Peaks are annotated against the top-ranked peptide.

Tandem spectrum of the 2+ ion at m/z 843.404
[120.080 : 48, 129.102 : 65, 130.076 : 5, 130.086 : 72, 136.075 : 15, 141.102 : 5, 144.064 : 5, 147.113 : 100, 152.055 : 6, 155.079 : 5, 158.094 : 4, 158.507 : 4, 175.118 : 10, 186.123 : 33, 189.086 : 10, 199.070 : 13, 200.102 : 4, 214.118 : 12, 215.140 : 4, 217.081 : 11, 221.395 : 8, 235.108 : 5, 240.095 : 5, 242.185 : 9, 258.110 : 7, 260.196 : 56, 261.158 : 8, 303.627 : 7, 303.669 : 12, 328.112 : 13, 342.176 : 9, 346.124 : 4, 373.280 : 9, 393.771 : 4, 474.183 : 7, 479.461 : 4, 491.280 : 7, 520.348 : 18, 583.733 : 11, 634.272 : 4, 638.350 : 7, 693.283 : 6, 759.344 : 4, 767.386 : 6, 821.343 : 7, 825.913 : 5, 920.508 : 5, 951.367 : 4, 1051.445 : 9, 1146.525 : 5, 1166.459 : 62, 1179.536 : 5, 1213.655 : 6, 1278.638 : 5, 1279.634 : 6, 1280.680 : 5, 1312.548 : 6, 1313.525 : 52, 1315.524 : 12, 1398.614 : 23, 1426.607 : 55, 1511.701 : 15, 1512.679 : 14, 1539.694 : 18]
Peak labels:
- y1 +K, 147.113
- y2 +I, 260.196
- y3 +L, 373.280
- y4 +F, 520.348
- b2 +DT, 217.081
- b3 +E, 346.124
- b4 +Q, 474.183
- b9, 1166.459
- b9²⁺, 583.733
- b10 +F, 1313.525
- b11 +L, 1426.607
- b12 +I, 1539.694
- y1-H2O, 129.102
- y1-NH3, 130.086
- y2-H2O, 242.185
- b2-H2O, 199.070
- b3-H2O, 328.112
- a2, 189.086
- a11, 1398.614
- a12, 1511.701
- int EQ-H2O, 240.095
- int EQ, 258.110
- int FL, 261.158
- imm(F), 120.080
- imm(Y), 136.075
Match: DTEQYEREDFLIK
Match probability: 99%
PTMs: none | Calculated monoisotopic mass: 1684.7944 Da | Intensity explained: 72% | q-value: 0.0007 | From protein: Periodic tryptophan protein 1 homolog (PWP1, Q13610) | Taxon: Homo sapiens | Observed mass: 1684.793 Da

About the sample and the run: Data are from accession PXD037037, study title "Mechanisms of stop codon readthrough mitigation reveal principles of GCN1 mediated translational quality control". Species listed for the study: Caenorhabditis elegans and Homo sapiens. The protease here was trypsin. Precursors were fragmented using HCD; instrument: Q Exactive HF.